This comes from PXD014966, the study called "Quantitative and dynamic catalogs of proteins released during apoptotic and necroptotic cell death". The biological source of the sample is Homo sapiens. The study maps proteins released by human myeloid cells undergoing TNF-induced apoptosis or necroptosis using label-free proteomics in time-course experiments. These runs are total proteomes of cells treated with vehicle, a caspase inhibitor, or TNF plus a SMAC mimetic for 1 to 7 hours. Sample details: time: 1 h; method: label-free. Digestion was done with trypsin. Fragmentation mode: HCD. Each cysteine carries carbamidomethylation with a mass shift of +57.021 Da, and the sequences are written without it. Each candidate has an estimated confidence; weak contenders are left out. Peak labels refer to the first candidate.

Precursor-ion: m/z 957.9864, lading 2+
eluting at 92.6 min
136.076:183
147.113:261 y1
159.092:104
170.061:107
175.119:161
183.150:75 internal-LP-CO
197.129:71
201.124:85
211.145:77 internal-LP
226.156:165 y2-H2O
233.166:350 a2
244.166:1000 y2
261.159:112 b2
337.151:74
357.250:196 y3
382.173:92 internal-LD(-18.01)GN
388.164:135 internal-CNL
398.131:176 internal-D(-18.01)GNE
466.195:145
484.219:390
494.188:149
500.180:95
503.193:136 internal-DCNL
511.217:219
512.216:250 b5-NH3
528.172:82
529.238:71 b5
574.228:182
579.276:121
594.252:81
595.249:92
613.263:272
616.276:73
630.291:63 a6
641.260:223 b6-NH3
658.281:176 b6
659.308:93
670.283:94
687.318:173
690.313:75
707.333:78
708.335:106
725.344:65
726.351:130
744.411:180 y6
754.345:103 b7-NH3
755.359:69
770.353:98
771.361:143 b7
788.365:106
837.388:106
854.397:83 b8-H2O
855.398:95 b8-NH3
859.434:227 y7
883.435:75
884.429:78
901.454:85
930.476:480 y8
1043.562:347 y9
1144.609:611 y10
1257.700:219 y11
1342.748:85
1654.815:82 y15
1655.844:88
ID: FLD(-18.01)GNELTLADCNLLPK 0.85; or none of these 0.15
Calculated monoisotopic mass: 1913.9557 Da | Explained intensity: 59% | Bonds covered: 11 of 16 | Protein match: Chloride intracellular channel protein 1 (CLIC1, O00299) | Organism: Homo sapiens | Measured neutral mass: 1913.958 Da | Order not fixed by the main ion series: F1-L2, D3-N5, C12-L14